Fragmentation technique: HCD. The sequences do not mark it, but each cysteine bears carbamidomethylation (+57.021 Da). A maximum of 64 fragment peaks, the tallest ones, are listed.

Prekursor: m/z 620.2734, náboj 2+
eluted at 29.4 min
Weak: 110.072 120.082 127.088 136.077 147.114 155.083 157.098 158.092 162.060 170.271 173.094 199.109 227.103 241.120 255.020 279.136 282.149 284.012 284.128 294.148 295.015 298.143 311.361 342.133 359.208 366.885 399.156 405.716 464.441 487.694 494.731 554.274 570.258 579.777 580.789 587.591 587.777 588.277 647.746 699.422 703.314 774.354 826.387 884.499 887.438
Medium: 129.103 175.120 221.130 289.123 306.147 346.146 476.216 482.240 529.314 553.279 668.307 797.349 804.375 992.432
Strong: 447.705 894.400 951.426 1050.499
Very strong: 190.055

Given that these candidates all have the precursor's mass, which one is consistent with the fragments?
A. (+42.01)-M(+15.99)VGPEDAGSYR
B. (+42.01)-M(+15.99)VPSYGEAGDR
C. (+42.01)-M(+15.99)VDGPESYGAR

Choice A ((+42.01)-M(+15.99)VGPEDAGSYR). b and y ions matched in the spectrum: 13 for A, 6 for B and 7 for C.

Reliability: 99%
Identified fragments:
127.088	internal-GP-CO
129.103	internal-VG-CO
136.077	imm(Y)
155.083	internal-GP
157.098	internal-VG
158.092	y1-NH3
162.060	a1
175.120	y1
190.055	b1
199.109	internal-PE-CO
227.103	internal-PE
282.149	b3-CH4SO
284.128	internal-GPE
289.123	b2
342.133	internal-PED
346.146	b3
399.156	internal-GPED
447.705	y8++
476.216	y9++
482.240	y4
553.279	y5
588.277	p-CH4SO++
668.307	y6
797.349	y7
894.400	y8
951.426	y9
1050.499	y10